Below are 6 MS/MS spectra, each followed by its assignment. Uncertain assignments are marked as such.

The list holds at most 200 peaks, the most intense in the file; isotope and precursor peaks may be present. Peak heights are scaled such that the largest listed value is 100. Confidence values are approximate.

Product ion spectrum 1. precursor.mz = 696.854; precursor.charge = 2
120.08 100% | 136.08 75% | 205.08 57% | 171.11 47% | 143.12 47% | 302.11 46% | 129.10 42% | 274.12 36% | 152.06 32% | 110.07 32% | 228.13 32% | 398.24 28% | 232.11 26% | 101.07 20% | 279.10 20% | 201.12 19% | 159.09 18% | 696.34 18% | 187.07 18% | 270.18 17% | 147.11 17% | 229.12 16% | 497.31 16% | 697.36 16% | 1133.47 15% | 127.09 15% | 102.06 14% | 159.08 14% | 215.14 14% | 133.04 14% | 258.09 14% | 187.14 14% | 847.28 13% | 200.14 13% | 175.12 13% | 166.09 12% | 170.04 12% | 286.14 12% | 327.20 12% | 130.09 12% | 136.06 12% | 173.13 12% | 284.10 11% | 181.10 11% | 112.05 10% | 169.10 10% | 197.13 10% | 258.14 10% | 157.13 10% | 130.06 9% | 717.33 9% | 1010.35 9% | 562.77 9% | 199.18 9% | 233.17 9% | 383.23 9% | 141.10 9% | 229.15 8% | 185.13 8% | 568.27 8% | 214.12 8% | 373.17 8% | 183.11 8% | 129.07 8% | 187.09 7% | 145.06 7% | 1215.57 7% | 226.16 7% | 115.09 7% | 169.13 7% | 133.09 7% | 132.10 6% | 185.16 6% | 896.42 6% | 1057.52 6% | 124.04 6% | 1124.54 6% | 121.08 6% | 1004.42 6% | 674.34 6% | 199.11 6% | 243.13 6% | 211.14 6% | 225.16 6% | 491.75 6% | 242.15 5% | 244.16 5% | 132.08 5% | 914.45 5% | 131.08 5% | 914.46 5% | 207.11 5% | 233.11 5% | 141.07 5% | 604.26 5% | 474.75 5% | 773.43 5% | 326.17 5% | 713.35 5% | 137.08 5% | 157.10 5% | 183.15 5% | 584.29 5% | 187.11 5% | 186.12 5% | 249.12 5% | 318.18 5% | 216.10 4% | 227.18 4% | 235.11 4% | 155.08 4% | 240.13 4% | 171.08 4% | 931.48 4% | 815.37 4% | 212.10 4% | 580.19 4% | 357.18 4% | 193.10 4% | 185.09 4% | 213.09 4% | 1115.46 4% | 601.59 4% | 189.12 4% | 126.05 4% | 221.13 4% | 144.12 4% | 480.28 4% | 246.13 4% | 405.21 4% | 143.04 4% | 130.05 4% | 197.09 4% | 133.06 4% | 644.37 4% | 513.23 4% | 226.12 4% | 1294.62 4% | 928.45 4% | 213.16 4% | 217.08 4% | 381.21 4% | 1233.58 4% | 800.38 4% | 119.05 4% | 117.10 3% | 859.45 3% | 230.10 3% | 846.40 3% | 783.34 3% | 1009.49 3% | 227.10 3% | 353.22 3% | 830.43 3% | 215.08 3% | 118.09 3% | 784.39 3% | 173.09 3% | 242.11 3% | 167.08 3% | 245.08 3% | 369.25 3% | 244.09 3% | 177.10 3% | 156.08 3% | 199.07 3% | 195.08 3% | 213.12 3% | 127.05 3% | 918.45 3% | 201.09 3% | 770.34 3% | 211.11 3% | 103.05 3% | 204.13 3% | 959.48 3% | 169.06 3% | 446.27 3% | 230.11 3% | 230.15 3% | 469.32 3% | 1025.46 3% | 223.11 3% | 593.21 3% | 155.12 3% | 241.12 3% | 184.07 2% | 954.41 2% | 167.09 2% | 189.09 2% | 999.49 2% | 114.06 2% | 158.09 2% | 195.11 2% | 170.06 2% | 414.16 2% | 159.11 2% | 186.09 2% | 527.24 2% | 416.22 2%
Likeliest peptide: AVVQVFEGTSGIDA
Confidence: 80%
Other possibilities: something unlisted (confidence 20%)
Measured neutral mass: 1391.693 Da
Peak identities: y2 205.08 | b2 171.11 | b3 270.18 | b4 398.24 | b5 497.31 | b6 644.37 | b7 773.43 | b8 830.43 | b9 931.48 | y2-18 187.07 | y4-18 357.18 | b4-17 381.21 | b5-17 480.28 | b9-17 914.46 | b11-18 1057.52 | a2 143.12 | a5 469.32 | internal SGI-18 240.13 | internal SGI 258.14 | internal GID 286.14 | internal VVQ 327.20 | internal SGID 373.17 | Q immonium 101.07 | E immonium 102.06 | F immonium 120.08 | F immonium iso1 121.08 | a2 iso1 144.12

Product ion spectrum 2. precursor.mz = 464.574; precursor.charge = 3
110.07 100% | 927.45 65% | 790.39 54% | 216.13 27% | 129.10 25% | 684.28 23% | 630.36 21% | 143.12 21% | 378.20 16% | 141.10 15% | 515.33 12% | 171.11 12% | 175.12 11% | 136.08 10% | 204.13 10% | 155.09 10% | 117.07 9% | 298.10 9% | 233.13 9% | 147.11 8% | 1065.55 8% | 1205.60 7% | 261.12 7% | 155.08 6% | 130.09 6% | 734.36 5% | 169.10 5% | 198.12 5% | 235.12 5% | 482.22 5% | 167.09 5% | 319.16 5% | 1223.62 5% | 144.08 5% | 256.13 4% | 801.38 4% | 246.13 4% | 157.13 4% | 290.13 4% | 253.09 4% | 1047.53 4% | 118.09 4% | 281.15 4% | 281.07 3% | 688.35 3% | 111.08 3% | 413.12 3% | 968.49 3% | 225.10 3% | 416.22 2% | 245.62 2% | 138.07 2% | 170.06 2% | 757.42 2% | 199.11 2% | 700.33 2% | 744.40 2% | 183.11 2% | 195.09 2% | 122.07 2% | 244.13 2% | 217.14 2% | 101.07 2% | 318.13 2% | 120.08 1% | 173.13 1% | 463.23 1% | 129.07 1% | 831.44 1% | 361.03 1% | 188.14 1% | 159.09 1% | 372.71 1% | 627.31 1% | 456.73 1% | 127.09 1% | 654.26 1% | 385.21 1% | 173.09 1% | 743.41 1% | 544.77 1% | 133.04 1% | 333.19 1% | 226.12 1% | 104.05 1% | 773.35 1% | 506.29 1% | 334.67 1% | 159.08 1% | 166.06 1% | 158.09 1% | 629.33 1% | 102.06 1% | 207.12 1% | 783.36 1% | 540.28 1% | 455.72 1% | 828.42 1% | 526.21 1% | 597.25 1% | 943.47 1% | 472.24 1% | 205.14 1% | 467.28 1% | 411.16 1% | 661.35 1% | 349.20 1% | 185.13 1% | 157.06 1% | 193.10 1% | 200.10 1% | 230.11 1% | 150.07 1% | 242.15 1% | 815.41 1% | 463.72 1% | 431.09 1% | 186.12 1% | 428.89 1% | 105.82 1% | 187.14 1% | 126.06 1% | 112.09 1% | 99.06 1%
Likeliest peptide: APGTPHSHTKPYV
Confidence: 95%
Protein: Large ribosomal subunit protein eL18 (Rpl18, P35980); Residues: 155-167; Measured neutral mass: 1390.700 Da; Order not fixed by the main ion series: A1-P2, H8-T9
Peak identities: y1 118.09 | y2 281.15 | y3 378.20 | y4 506.29 | y6 744.40 | y6^2 372.71 | y7 831.44 | y7^2 416.22 | y8 968.49 | y9 1065.55 | y11 1223.62 | b2 169.10 | b3 226.12 | y9-18 1047.53 | y11-18 1205.60 | a2 141.10 | a3 198.12 | internal PGT 256.13 | internal PHSHTK 688.35 | H immonium 110.07 | Y immonium 136.08 | H immonium iso1 111.08

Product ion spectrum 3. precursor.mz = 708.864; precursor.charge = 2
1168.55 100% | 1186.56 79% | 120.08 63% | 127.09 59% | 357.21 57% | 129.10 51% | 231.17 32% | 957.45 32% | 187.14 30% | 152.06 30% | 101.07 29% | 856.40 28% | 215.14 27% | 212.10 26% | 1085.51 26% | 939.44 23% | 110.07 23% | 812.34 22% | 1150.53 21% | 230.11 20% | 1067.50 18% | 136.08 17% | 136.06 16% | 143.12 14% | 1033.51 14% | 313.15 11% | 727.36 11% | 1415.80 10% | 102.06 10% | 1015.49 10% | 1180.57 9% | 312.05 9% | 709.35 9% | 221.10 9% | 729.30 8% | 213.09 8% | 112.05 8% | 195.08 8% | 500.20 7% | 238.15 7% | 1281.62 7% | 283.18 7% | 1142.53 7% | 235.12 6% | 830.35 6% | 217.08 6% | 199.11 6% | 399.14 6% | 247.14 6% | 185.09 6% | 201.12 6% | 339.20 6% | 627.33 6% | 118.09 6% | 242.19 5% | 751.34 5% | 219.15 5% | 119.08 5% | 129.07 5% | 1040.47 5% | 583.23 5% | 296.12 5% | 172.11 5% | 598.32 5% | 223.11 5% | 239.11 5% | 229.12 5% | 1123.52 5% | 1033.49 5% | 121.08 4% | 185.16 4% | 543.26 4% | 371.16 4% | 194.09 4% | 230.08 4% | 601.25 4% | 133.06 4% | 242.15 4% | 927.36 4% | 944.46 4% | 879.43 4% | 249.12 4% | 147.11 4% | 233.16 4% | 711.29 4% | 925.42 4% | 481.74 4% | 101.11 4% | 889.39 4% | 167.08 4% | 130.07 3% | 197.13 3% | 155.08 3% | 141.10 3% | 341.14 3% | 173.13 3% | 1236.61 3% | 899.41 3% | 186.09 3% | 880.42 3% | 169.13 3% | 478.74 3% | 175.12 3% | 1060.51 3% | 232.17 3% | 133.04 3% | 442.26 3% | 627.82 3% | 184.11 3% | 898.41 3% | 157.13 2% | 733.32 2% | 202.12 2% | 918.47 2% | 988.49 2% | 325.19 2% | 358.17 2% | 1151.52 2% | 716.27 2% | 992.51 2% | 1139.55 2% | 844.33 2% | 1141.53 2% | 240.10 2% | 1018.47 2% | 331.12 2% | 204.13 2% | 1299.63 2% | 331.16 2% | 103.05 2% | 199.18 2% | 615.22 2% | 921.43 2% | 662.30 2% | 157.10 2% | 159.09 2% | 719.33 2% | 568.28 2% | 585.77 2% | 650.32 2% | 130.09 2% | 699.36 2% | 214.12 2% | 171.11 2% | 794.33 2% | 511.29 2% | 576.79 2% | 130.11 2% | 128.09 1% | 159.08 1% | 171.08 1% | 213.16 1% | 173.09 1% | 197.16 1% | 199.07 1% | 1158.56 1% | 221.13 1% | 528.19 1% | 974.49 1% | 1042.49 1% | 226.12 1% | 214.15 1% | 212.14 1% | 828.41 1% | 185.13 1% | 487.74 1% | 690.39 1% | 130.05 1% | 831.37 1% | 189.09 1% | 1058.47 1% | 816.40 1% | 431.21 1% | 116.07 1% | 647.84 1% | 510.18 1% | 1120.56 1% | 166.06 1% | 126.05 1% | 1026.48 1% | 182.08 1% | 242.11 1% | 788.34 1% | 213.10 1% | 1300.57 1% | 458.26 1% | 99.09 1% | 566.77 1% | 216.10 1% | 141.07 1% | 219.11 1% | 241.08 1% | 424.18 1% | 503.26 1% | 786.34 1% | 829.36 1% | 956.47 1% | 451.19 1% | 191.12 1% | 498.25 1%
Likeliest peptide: KLDPGSEETQTLV
Confidence: 99%
Protein: Elongation factor 1-gamma (Eef1g, Q9D8N0); Residues: 401-413; Measured neutral mass: 1415.713 Da; Order not fixed by the main ion series: K1-L2, P4-G5
Peak identities: y1 118.09 | y2 231.17 | b2 242.19 | b3 357.21 | b5 511.29 | b6 598.32 | b7 727.36 | b8 856.40 | b9 957.45 | b10 1085.51 | b10^2 543.26 | b11 1186.56 | b12 1299.63 | y2-18 213.16 | y4-18 442.26 | b3-18 339.20 | b9-18 939.44 | b10-18 1067.50 | b11-18 1168.55 | b12-18 1281.62 | a1 101.11 | a8 828.41 | a11 1158.56 | internal PGS 242.11 | internal TQT-18 313.15 | internal TQT 331.16 | internal PGSE 371.16 | internal PGSEE 500.20 | internal PGSEET 601.25 | Q immonium 101.07 | E immonium 102.06 | y2 iso1 232.17

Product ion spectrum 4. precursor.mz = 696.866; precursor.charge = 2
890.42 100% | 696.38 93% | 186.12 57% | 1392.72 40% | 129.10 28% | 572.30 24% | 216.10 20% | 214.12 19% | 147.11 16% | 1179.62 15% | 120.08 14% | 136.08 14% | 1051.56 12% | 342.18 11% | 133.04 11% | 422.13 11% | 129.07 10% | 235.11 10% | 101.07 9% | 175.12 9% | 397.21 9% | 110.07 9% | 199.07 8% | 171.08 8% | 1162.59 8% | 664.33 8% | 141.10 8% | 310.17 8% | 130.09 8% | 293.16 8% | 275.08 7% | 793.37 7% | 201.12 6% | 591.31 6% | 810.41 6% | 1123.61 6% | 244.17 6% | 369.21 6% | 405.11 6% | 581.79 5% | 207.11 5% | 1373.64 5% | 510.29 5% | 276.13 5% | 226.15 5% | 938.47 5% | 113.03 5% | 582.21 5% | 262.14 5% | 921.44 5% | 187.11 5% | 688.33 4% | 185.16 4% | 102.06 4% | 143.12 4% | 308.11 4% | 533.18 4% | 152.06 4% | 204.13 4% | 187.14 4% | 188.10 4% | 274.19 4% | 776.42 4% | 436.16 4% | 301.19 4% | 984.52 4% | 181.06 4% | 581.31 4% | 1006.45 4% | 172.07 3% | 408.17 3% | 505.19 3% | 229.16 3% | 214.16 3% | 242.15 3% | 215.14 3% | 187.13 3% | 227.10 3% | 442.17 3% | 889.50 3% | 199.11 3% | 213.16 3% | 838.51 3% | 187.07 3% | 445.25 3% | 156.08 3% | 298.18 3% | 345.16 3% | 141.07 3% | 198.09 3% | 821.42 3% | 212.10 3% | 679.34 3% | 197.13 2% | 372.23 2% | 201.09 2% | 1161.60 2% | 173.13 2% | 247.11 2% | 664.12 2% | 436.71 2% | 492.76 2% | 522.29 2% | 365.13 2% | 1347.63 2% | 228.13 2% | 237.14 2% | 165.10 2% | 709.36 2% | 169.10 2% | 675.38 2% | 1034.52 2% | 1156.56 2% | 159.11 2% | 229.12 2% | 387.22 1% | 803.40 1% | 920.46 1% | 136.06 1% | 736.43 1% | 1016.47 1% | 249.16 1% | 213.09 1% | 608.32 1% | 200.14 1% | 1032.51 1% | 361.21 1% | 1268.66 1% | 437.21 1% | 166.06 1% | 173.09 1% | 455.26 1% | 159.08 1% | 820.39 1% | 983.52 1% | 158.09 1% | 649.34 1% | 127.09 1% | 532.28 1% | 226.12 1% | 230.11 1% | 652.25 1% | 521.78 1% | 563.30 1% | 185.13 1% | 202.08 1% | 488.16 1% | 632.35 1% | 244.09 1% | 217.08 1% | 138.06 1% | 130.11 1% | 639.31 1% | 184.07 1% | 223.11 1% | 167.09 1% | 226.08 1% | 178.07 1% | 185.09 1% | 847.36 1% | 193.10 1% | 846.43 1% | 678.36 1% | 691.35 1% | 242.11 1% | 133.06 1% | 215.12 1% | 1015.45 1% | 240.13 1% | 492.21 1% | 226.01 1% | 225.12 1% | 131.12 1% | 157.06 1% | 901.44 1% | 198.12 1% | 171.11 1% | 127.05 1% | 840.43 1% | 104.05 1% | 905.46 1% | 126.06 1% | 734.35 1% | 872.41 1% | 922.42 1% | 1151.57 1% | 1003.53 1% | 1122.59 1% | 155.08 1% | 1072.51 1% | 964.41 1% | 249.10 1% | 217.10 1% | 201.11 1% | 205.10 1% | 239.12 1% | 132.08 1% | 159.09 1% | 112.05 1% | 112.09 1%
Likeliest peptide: [+57.0215]-GVQLQTHPNVDK
Confidence: 60%
Other possibilities: something unlisted (confidence 40%)
Measured neutral mass: 1391.717 Da
Peak identities: y1 147.11 | y2 262.14 | y3 361.21 | y5 572.30 | y6 709.36 | y7 810.41 | y8 938.47 | y9 1051.56 | y10 1179.62 | b2 214.12 | b3 342.18 | b4 455.26 | b7 821.42 | b9 1032.51 | y1-18 129.10 | y1-17 130.09 | y6-18 691.35 | y8-18 920.46 | y8-17 921.44 | y9-17 1034.52 | y10-18 1161.60 | y10-17 1162.59 | y10-18^2 581.31 | y10-17^2 581.79 | a2 186.12 | precursor 1392.72 | Q immonium 101.07 | H immonium 110.07 | y1-18 iso1 130.11 | a2 iso1 187.13 | b2 iso1 215.12

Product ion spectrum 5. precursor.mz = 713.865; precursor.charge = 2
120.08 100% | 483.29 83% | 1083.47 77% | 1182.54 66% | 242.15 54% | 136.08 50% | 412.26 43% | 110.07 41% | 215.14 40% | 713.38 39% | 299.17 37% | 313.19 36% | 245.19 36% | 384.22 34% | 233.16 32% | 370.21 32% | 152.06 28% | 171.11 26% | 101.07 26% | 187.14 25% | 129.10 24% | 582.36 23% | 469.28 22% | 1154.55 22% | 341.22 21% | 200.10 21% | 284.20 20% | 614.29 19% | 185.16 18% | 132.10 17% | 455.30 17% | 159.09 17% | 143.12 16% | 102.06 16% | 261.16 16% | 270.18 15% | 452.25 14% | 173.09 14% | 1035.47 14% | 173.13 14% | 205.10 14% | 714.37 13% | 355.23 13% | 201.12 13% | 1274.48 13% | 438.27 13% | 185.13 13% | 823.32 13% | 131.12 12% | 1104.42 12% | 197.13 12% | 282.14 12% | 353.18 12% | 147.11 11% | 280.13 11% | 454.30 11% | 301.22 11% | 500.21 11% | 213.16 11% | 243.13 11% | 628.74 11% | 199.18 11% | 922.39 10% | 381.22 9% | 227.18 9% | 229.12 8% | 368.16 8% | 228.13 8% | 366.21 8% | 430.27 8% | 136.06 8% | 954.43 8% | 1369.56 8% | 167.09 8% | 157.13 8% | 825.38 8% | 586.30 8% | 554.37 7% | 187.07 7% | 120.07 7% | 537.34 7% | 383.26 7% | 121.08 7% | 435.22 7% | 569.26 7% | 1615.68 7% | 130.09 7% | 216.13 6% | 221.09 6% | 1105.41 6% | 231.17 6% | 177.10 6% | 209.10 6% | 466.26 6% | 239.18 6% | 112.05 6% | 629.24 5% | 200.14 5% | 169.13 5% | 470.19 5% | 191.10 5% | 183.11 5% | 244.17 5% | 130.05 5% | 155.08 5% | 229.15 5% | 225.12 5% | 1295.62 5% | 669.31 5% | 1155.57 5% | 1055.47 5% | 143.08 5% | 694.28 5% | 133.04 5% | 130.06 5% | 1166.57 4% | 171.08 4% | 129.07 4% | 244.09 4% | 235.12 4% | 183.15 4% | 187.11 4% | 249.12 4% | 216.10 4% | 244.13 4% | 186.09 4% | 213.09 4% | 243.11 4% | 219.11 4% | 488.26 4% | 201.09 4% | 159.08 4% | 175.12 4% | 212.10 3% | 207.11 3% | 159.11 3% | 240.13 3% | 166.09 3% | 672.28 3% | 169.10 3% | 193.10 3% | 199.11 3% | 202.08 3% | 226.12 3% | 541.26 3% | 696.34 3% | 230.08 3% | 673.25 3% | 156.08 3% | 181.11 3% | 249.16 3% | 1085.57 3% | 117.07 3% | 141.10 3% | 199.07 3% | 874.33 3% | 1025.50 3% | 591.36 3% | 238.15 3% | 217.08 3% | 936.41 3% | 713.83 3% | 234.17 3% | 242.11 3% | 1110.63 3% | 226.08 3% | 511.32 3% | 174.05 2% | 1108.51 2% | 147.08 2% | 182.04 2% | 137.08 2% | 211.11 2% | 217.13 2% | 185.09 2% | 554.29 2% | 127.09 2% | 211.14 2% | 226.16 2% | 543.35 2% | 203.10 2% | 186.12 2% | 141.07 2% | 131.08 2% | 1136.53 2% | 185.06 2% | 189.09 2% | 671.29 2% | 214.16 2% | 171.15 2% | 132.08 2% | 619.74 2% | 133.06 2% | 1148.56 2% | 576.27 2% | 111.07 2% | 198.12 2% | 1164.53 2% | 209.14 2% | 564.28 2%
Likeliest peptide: FLSEHPGGEEVLL
Confidence: 99%
Protein: Cytochrome b5 type B (Cyb5b, Q9CQX2); Residues: 51-63; Measured neutral mass: 1425.715 Da; Order not fixed by the main ion series: F1-L2, S3-H5, P6-G8
Peak identities: y1 132.10 | y2 245.19 | y11 1166.57 | b2 261.16 | b5 614.29 | b8 825.38 | b9 954.43 | b10 1083.47 | b11 1182.54 | b12 1295.62 | y2-18 227.18 | y11-18 1148.56 | b9-18 936.41 | b11-18 1164.53 | a2 233.16 | a5 586.30 | a10 1055.47 | a11 1154.55 | internal PGG 212.10 | internal GGE-18 226.08 | internal GGE 244.09 | internal PGGEE 470.19 | internal PGGEEV 569.26 | E immonium 102.06 | H immonium 110.07 | F immonium 120.08 | H immonium iso1 111.07 | F immonium iso1 121.08 | a2 iso1 234.17

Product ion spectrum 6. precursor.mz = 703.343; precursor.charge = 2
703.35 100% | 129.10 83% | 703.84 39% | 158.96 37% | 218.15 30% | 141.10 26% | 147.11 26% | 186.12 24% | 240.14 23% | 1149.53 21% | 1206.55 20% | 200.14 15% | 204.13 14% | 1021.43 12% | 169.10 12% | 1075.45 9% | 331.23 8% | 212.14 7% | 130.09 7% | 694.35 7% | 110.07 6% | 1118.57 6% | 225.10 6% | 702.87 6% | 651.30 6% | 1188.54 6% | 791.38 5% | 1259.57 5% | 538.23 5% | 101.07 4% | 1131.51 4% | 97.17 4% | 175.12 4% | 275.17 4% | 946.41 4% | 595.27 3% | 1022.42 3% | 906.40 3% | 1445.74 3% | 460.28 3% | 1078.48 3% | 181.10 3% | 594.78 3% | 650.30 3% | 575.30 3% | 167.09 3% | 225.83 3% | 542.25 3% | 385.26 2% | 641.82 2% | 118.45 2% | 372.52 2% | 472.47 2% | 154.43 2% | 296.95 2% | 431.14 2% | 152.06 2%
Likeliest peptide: [+57.0215]-AKKDDTDDEIAK
Confidence: 70%
Other possibilities: something unlisted (confidence 30%)
Measured neutral mass: 1404.671 Da
Peak identities: y1 147.11 | y2 218.15 | y3 331.23 | y4 460.28 | y5 575.30 | y7 791.38 | y8 906.40 | y9 1021.43 | y10 1149.53 | b3 385.26 | b8 946.41 | b9 1075.45 | b9^2 538.23 | b10 1188.54 | b10^2 594.78 | b11 1259.57 | y1-18 129.10 | y1-17 130.09 | y2-18 200.14 | y10-18 1131.51 | b2-17 240.14 | a1 101.07 | precursor^2 703.35

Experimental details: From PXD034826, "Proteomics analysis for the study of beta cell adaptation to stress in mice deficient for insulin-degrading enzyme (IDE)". The sample comes from Mus musculus. The proteins were cleaved with trypsin. Spectra from timsTOF. Note that fragments of known charge are reported as if singly charged.